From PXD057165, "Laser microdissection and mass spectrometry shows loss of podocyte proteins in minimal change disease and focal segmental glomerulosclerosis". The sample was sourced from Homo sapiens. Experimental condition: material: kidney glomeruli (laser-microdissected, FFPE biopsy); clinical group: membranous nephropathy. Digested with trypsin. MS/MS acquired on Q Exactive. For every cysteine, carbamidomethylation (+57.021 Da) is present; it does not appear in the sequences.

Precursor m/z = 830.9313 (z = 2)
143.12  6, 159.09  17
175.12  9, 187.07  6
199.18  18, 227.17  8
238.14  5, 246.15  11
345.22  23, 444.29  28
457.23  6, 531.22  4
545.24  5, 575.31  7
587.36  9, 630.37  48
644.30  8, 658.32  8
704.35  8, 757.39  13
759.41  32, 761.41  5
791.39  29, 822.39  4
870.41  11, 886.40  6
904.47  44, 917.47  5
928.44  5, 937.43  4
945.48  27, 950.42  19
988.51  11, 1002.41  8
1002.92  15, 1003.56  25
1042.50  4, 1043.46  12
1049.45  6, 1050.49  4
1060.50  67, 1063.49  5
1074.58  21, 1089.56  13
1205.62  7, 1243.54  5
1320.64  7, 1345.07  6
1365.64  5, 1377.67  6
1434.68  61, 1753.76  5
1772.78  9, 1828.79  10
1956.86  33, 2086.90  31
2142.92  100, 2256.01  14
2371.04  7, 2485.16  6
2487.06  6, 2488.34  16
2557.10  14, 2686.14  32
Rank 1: IIGGDMAVLSEAELSR
Confidence: very strong, 99%
Elemental formula: C70H121N19O25S | Monoisotopic mass: 1659.8502 Da | Bond coverage: 11 of 15 | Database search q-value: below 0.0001 | From protein: Papilin (PAPLN, O95428) | Protein's organism: Homo sapiens
Peak assignments: 175.12 = y1; 575.31 = y5; 704.35 = y6; 791.39 = y7; 904.47 = y8; 1074.58 = y10; 1205.62 = y11; 1320.64 = y12; 1377.67 = y13; 1434.68 = y14; 227.17 = b2; 658.32 = b7; 757.39 = b8; 199.18 = a2